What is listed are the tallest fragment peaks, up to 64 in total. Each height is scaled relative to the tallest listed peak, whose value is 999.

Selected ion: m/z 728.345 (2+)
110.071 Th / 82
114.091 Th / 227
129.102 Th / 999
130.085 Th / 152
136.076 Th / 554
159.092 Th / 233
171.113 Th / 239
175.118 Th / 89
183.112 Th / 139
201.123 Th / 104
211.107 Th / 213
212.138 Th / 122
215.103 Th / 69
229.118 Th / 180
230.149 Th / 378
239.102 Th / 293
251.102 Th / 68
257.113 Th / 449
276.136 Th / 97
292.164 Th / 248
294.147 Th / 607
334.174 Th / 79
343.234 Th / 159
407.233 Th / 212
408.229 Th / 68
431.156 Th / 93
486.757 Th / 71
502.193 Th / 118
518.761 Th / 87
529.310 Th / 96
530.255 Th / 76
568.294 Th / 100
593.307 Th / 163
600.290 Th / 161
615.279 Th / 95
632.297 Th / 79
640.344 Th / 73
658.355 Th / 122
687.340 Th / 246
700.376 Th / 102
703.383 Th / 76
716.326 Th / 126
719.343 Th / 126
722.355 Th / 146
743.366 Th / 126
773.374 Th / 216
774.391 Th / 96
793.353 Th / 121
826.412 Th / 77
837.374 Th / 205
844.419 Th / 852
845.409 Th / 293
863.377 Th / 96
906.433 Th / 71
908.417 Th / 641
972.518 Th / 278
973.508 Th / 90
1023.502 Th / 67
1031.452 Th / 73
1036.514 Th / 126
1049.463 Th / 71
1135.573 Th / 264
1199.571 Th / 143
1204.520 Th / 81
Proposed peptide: (+42.01)-VDYKADEWLM(+15.99)K
Posterior probability: 85%
Modifications: acetylation on the N-terminus and oxidation on M10
Elemental formula: C66H98N14O21S
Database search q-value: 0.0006
Fragment assignments: 294.147 y(2); 407.233 y(3); 593.307 y(4); 722.355 y(5); 837.374 y(6); 908.417 y(7); 1036.514 y(8); 518.761 y(8)^2+; 1199.571 y(9); 600.290 y(9)^2+; 257.113 b(2); 863.377 b(7); 1049.463 b(8); 129.102 y(1)-18; 130.085 y(1)-17; 230.149 y(2)-64; 276.136 y(2)-18; 343.234 y(3)-64; 529.310 y(4)-64; 658.355 y(5)-64; 844.419 y(7)-64; 972.518 y(8)-64; 486.757 y(8)-64^2+; 1135.573 y(9)-64; 568.294 y(9)-64^2+; 239.102 b(2)-18; 530.255 b(4)-18; 716.326 b(6)-18; 1031.452 b(8)-18; 114.091 a(1); 229.118 a(2); 719.343 prec-18^2+; 292.164 int YK; 431.156 int DEW; 502.193 int ADEW; 136.076 Imm-Y; 159.092 Imm-W

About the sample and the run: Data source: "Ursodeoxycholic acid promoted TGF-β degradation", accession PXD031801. Sample organism: Mus musculus. The enzyme used for digestion was trypsin. Mass spectrometer: Orbitrap Fusion Lumos. Fragmentation method: HCD.